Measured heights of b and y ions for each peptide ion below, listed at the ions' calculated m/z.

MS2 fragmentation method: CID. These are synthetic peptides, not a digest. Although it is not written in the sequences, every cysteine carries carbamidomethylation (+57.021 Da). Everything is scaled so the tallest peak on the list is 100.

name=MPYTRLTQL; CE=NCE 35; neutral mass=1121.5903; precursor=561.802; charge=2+
M/Z|abundance|assignment
229.101|3|b2
260.160|5|y2
315.700|1|y5^2+
325.160|1|b5^2+
361.208|3|y3
366.224|1|y6^2+
392.164|8|b3
432.226|1|b7^2+
447.756|8|y7^2+
474.292|4|y4
493.212|1|b4
496.255|100|b8^2+
496.282|100|y8^2+
630.393|5|y5
649.313|4|b5
731.441|13|y6
762.397|8|b6
863.444|14|b7
894.504|22|y7
991.503|23|b8
991.557|23|y8

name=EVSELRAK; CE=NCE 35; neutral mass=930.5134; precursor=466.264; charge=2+
M/Z|abundance|assignment
147.113|7|y1
218.150|7|y2
229.118|11|b2
244.171|3|y4^2+
308.692|3|y5^2+
316.150|3|b3
352.208|45|y6^2+
374.251|17|y3
401.743|47|y7^2+
445.193|8|b4
487.335|42|y4
558.277|2|b5
616.378|21|y5
703.410|100|y6
714.378|7|b6
785.415|18|b7
802.478|2|y7

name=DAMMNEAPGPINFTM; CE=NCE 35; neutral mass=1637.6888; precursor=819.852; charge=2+
M/Z|abundance|assignment
251.106|1|y2
318.112|2|b3
398.174|1|y3
449.152|3|b4
512.217|14|y4
563.195|2|b5
625.301|1|y5
692.238|33|b6
722.354|9|y6
763.275|61|b7
779.376|5|y7
860.328|2|b8
876.428|100|y8
917.349|3|b9
947.466|49|y9
1014.402|1|b10
1076.508|3|y10
1127.486|13|b11
1190.551|8|y11
1241.529|3|b12
1321.592|3|y12
1388.597|5|b13
1489.645|1|b14

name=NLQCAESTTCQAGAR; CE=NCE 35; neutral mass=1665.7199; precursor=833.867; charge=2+
M/Z|abundance|assignment
246.156|1|y2
303.178|25|y3
356.193|12|b3
374.215|29|y4
382.179|1|y7^2+
432.703|3|y8^2+
502.273|21|y5
516.224|15|b4
576.259|2|y11^2+
587.261|13|b5
656.274|1|y12^2+
662.304|40|y6
716.303|39|b6
763.352|52|y7
803.335|17|b7
864.399|38|y8
904.383|8|b8
951.431|100|y9
1005.431|11|b9
1080.474|52|y10
1151.511|23|y11
1165.461|6|b10
1293.520|16|b11
1311.542|58|y12
1364.557|22|b12
1421.578|6|b13
1439.600|5|y13
1492.615|12|b14
1552.684|1|y14

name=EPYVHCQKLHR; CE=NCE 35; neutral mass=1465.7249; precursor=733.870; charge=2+
M/Z|abundance|assignment
227.103|1|b2
312.178|10|y2
390.166|2|b3
393.666|1|b6^2+
421.227|2|y6^2+
425.262|14|y3
489.756|12|y7^2+
539.290|14|y8^2+
553.357|10|y4
578.284|1|b9^2+
620.822|37|y9^2+
626.293|6|b5
646.814|3|b10^2+
669.348|100|y10^2+
681.415|19|y5
786.324|2|b6
841.446|25|y6
914.383|2|b7
978.505|28|y7
1042.477|3|b8
1077.573|5|y8
1155.562|5|b9
1240.637|2|y9
1292.620|7|b10

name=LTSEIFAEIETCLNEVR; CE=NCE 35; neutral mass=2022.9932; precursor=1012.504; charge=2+
M/Z|abundance|assignment
302.171|1|b3
403.230|10|y3
431.214|4|b4
517.273|26|y4
544.298|8|b5
567.285|1|y9^2+
630.357|25|y5
667.324|1|y11^2+
691.366|7|b6
740.859|1|y12^2+
762.403|12|b7
790.388|57|y6
797.401|1|y13^2+
891.435|100|y7
891.446|100|b8
905.438|3|y15^2+
955.962|1|y16^2+
1004.530|4|b9
1020.478|70|y8
1133.562|91|y9
1133.573|91|b10
1234.620|18|b11
1262.604|49|y10
1333.642|41|y11
1394.651|9|b12
1480.710|35|y12
1507.735|14|b13
1593.794|5|y13
1621.778|9|b14
1722.837|1|y14
1750.820|12|b15
1809.869|1|y15
1849.889|12|b16
1910.916|1|y16

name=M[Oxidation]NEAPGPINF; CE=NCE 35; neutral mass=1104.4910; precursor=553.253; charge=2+
M/Z|abundance|assignment
166.086|8|y1
262.086|7|b2
280.129|17|y2
391.128|6|b3
393.213|1|y3
462.165|93|b4
490.266|3|y4
547.287|1|y5
559.218|1|b5
616.240|5|b6
644.340|100|y6
713.292|2|b7
715.377|6|y7
826.376|27|b8
844.420|1|y8
940.419|19|b9
958.463|1|y9

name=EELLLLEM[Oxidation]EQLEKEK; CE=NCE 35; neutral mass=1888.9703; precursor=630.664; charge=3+
M/Z|abundance|assignment
202.629|1|y3^2+
259.092|1|b2
267.150|1|y4^2+
276.155|1|y2
323.692|1|y5^2+
372.177|1|b3
387.721|1|y6^2+
404.250|1|y3
452.243|1|y7^2+
485.261|1|b4
525.760|2|y8^2+
533.293|1|y4
590.282|13|y9^2+
598.345|1|b5
646.824|61|y10^2+
703.366|100|y11^2+
711.429|1|b6
759.908|23|y12^2+
816.450|6|y13^2+
872.440|1|b14^2+
903.478|1|y7
987.507|1|b8
1050.514|1|y8
1116.549|1|b9
1244.608|1|b10
1486.734|1|b12

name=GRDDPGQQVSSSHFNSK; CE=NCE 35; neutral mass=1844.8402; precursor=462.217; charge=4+
M/Z|abundance|assignment
147.113|1|y1
211.443|1|y5^3+
214.130|1|b2
222.596|1|b4^2+
234.145|1|y2
240.454|1|y6^3+
271.122|4|b5^2+
298.475|1|y8^3+
299.633|38|b6^2+
316.661|2|y5^2+
329.157|1|b3
331.498|2|y9^3+
348.188|1|y3
360.177|1|y6^2+
363.662|100|b7^2+
374.184|15|y10^3+
403.693|4|y7^2+
416.870|9|y11^3+
427.691|45|b8^2+
435.878|1|y12^3+
444.184|21|b4
447.209|47|y8^2+
451.204|1|b13^3+
477.225|20|b9^2+
495.256|2|y4
496.743|77|y9^2+
500.227|1|b14^3+
506.571|1|y14^3+
520.741|1|b10^2+
538.241|1|b15^3+
541.237|2|b5
544.913|1|y15^3+
560.773|71|y10^2+
564.257|1|b11^2+
567.252|1|b16^3+
598.258|11|b6
607.773|3|b12^2+
624.802|17|y11^2+
632.315|1|y5
653.313|4|y12^2+
701.839|1|y13^2+
719.347|1|y6
726.317|6|b7
759.353|1|y14^2+
806.379|1|y7
854.375|1|b8
893.411|1|y8
992.480|1|y9

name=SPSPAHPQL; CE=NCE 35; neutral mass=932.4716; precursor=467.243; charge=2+
M/Z|abundance|assignment
132.102|1|y1
185.092|51|b2
247.640|1|y4^2+
260.160|2|y2
272.124|16|b3
283.158|1|y5^2+
331.685|11|y6^2+
337.666|1|b7^2+
357.213|77|y3
369.177|1|b4
375.201|100|y7^2+
401.696|44|b8^2+
423.727|61|y8^2+
440.214|4|b5
494.272|4|y4
565.309|9|y5
577.273|37|b6
662.362|84|y6
674.326|2|b7
749.394|69|y7
802.384|3|b8
846.447|1|y8

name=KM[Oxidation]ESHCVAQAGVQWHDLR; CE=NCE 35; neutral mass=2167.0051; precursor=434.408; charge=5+
M/Z|abundance|assignment
144.605|1|y2^2+
175.119|2|y1
202.119|2|y3^2+
203.094|1|b3^2+
210.429|1|b5^3+
242.794|1|y5^3+
270.648|1|y4^2+
276.138|1|b2
285.480|2|y6^3+
288.203|12|y2
296.795|1|b7^3+
315.139|2|b5^2+
318.503|3|y7^3+
320.474|14|b8^3+
337.510|9|y8^3+
361.189|20|y9^3+
363.160|52|b9^3+
363.688|52|y5^2+
386.839|28|b10^3+
395.155|4|b6^2+
403.230|3|y3
403.876|9|y10^3+
405.180|3|b3
405.846|19|b11^3+
427.555|11|y11^3+
427.717|11|y6^2+
438.869|1|b12^3+
444.689|25|b7^2+
460.577|1|y12^3+
477.251|29|y7^2+
480.207|73|b8^2+
492.212|1|b4
505.762|100|y8^2+
513.921|6|y13^3+
540.289|4|y4
541.281|60|y9^2+
543.582|1|b14^3+
544.237|73|b9^2+
579.755|11|b10^2+
588.618|1|y15^3+
589.268|1|b15^3+
605.310|10|y10^2+
608.266|17|b11^2+
627.610|1|b16^3+
629.271|1|b5
631.632|1|y16^3+
657.800|2|b12^2+
665.305|1|b17^3+
680.644|1|y17^3+
726.368|1|y5
770.378|1|y13^2+
789.302|1|b6
814.869|1|b14^2+
854.427|1|y6
883.398|1|b15^2+
888.370|1|b7
940.912|1|b16^2+
959.407|1|b8
1020.462|1|y17^2+

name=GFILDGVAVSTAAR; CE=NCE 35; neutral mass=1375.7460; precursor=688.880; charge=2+
M/Z|abundance|assignment
205.097|1|b2
246.156|8|y2
317.193|12|y3
318.181|19|b3
338.193|1|y7^2+
387.727|1|y8^2+
416.238|1|y9^2+
418.241|78|y4
431.265|12|b4
505.273|100|y5
530.293|19|y11^2+
546.292|21|b5
586.835|19|y12^2+
603.314|14|b6
604.341|68|y6
660.370|14|y13^2+
675.378|99|y7
702.382|52|b7
773.419|43|b8
774.447|34|y8
831.468|49|y9
872.488|85|b9
946.495|42|y10
959.520|69|b10
1059.579|35|y11
1060.567|43|b11
1131.604|11|b12
1172.663|1|y12
1202.642|12|b13
1319.732|1|y13